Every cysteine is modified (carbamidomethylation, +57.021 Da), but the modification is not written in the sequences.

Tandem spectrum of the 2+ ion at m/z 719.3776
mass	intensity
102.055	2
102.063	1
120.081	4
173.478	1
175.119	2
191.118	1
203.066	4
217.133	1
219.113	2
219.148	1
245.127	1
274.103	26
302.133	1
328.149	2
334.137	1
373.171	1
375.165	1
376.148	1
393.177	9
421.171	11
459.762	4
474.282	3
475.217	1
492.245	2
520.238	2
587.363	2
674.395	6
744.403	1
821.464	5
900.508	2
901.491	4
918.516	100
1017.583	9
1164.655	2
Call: SDAFVPFSIGK(+114.04)R
Confidence: 99%
Mass error: -0.4 ppm; Share of listed intensity explained: 93%; Bonds covered: 9 of 11; Organism: Mus musculus; Order taken from the database: S1-D2, G10-K11
Fragment ions:
175.119	y1
474.282	y3
587.363	y4
674.395	y5
821.464	y6
918.516	y7
459.762	y7^2
1017.583	y8
1164.655	y9
203.066	b2
274.103	b3
421.171	b4
520.238	b5
900.508	y7-18
901.491	y7-17
393.177	a4
492.245	a5
191.118	int(AF-28)
217.133	int(PF-28)
219.113	int(AF)
245.127	int(PF)
334.137	int(DAF)
744.403	int(PFSIGK(+114.04))
120.081	Imm-F

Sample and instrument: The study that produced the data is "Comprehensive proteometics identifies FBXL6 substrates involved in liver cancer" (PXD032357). Taxon: Mus musculus. The sample: material: liver tissue; health: hepatocellular carcinoma. Protein cleavage by trypsin. Recorded with HCD fragmentation (instrument: Orbitrap Fusion).